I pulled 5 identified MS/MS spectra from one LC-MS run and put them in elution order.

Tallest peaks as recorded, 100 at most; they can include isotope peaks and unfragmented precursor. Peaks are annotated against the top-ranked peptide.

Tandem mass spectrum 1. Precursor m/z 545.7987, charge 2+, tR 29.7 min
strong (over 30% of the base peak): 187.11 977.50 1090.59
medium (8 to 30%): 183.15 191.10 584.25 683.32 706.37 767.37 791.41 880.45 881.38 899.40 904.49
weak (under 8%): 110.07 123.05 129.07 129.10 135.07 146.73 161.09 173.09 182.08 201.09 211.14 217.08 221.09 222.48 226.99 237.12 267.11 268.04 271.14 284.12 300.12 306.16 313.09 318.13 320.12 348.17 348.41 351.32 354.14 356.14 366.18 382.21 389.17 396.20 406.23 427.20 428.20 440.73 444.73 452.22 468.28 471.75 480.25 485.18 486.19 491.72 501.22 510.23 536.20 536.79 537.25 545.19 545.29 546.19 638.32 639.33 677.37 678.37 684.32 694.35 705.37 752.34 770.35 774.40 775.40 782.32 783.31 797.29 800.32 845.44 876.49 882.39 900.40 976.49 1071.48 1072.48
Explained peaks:
m/z 187.11: y2
m/z 510.23: y5
m/z 638.32: y6
m/z 767.37: y7
m/z 880.45: y8
m/z 440.73: y8²⁺
m/z 977.50: y9
m/z 211.14: b2
m/z 904.49: b8
m/z 306.16: y3-H2O
m/z 480.25: y9-H2O²⁺
m/z 183.15: a2
m/z 876.49: a8
m/z 536.79: parent-H2O²⁺
m/z 1090.59: parent
m/z 452.22: internal KADH
m/z 468.28: internal PLEK
m/z 110.07: imm(H)
m/z 639.33: y6 iso1
Assignment: IPLEKADHPA (prob. 99%)
Calculated mass: 1089.5819 Da | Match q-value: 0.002 | Measured neutral mass: 1089.583 Da

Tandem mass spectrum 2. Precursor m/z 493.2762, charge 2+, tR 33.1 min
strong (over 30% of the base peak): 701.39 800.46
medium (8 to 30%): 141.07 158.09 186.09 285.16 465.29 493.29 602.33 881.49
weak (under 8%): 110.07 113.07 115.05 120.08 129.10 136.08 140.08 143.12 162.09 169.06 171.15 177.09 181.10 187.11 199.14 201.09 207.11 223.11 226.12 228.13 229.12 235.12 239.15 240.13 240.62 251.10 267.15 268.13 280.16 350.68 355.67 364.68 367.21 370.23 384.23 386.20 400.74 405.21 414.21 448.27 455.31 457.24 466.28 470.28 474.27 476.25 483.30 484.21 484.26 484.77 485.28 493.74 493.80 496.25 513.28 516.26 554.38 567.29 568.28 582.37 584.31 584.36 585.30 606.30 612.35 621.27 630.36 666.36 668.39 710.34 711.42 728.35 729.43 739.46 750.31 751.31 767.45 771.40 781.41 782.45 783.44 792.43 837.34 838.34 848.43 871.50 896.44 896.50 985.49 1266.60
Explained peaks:
m/z 474.27: y4
m/z 602.33: y5
m/z 701.39: y6
m/z 800.46: y7
m/z 400.74: y7²⁺
m/z 871.50: y8
m/z 186.09: b2
m/z 285.16: b3
m/z 668.39: b6
m/z 767.45: b7
m/z 896.50: b8
m/z 201.09: y2-H2O
m/z 457.24: y4-NH3
m/z 585.30: y5-NH3
m/z 782.45: y7-H2O
m/z 783.44: y7-NH3
m/z 169.06: b2-NH3
m/z 267.15: b3-H2O
m/z 268.13: b3-NH3
m/z 158.09: a2
m/z 739.46: a7
m/z 484.77: parent-NH3²⁺
m/z 171.15: internal VV-CO
m/z 199.14: internal VV
m/z 228.13: internal VQ
m/z 229.12: internal VE
m/z 483.30: internal VVQR
m/z 513.28: internal QRVE
Assignment: NAVVQRVEA (prob. 99%)
Calculated mass: 984.5352 Da | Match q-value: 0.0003 | Measured neutral mass: 984.538 Da

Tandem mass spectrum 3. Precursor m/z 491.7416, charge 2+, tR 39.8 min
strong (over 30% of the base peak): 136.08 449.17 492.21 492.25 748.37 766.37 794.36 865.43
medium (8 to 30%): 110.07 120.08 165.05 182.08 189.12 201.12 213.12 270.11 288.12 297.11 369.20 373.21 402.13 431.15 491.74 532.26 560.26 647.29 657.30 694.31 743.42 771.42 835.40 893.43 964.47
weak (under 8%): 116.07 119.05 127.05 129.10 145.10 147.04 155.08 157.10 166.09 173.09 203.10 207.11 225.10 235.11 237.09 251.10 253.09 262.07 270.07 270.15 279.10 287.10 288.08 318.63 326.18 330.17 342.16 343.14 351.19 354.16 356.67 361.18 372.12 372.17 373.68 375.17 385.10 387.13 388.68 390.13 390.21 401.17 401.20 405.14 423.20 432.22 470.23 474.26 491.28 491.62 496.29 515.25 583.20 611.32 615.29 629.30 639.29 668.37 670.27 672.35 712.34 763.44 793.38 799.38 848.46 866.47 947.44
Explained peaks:
m/z 189.12: y2
m/z 326.18: y3
m/z 496.29: y5
m/z 611.32: y6
m/z 748.37: y7
m/z 835.40: y8
m/z 235.11: b2
m/z 372.17: b3
m/z 657.30: b6
m/z 794.36: b7
m/z 893.43: b8
m/z 354.16: b3-H2O
m/z 639.29: b6-H2O
m/z 388.68: b7-H2O²⁺
m/z 207.11: a2
m/z 629.30: a6
m/z 766.37: a7
m/z 865.43: a8
m/z 491.74: parent²⁺
m/z 423.20: internal HDGL
m/z 110.07: imm(H)
m/z 120.08: imm(F)
Assignment: FSHDGLHVA (prob. 99%)
Calculated mass: 981.4668 Da | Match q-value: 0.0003 | Measured neutral mass: 981.469 Da
Likely co-fragmented peptide: ATDINGDDY/2 at m/z 492.20, with b2 173.09, y1 182.08, b3 288.12, y2 297.11, b4 401.20, b5 515.25, y5 583.20

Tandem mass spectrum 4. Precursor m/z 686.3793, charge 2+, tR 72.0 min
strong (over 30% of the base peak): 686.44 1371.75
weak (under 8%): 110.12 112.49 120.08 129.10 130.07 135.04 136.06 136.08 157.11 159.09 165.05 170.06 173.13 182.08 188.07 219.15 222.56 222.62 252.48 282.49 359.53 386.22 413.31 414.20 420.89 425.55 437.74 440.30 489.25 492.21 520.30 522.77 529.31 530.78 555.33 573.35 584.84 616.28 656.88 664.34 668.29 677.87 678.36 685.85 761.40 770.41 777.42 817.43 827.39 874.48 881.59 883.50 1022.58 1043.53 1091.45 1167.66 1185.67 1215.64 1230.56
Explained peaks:
m/z 817.43: y6
m/z 1215.64: y10
m/z 440.30: b4
m/z 555.33: b5
m/z 770.41: b7
m/z 883.50: b8
m/z 520.30: b9²⁺
m/z 1167.66: b10
m/z 1022.58: b9-NH3
m/z 677.87: parent-NH3²⁺
m/z 1371.75: parent
m/z 159.09: imm(W)
m/z 678.36: parent-NH3²⁺ iso1
Assignment: RGIIDSQIRQW (prob. 90%)
Calculated mass: 1370.7419 Da | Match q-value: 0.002 | Measured neutral mass: 1370.744 Da

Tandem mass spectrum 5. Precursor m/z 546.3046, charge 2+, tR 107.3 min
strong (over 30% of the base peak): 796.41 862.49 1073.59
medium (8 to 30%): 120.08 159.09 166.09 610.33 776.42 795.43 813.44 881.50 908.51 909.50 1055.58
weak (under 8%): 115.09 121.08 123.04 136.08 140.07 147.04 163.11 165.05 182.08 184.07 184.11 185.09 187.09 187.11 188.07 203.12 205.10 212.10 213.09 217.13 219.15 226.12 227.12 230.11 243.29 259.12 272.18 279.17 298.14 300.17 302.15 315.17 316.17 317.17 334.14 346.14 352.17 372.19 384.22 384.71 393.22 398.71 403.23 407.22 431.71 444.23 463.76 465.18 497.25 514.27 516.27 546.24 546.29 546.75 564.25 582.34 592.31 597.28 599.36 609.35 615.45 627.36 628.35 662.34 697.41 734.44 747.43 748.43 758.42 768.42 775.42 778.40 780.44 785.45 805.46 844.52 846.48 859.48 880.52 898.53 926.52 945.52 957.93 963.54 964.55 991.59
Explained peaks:
m/z 166.09: y1
m/z 279.17: y2
m/z 734.44: y5
m/z 805.46: y6
m/z 862.49: y7
m/z 963.54: y8
m/z 230.11: b2
m/z 514.27: b5
m/z 627.36: b6
m/z 813.44: b7
m/z 407.22: b7²⁺
m/z 926.52: b8
m/z 463.76: b8²⁺
m/z 212.10: b2-H2O
m/z 213.09: b2-NH3
m/z 497.25: b5-NH3
m/z 609.35: b6-H2O
m/z 610.33: b6-NH3
m/z 795.43: b7-H2O
m/z 796.41: b7-NH3
m/z 398.71: b7-NH3²⁺
m/z 908.51: b8-H2O
m/z 909.50: b8-NH3
m/z 599.36: a6
m/z 785.45: a7
m/z 898.53: a8
m/z 272.18: internal IW-CO
m/z 300.17: internal IW
m/z 120.08: imm(F)
m/z 159.09: imm(W)
m/z 121.08: imm(F) iso1
m/z 628.35: b6 iso1
m/z 964.55: y8 iso1
Assignment: QTGARIWLF (prob. 99%)
Calculated mass: 1090.5924 Da | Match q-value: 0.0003 | Measured neutral mass: 1090.595 Da

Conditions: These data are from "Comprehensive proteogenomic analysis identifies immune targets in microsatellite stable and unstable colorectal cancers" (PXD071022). The specimen is from Homo sapiens. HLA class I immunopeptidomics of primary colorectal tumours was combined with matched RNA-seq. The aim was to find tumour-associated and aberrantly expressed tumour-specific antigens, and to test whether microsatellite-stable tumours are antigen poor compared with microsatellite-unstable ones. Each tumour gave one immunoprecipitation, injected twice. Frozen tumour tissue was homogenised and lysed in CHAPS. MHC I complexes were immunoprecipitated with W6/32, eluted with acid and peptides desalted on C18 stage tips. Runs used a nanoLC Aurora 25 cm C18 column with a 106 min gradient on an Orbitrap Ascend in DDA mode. These peptides were analyzed without prior protease digestion. MS used: Orbitrap Ascend.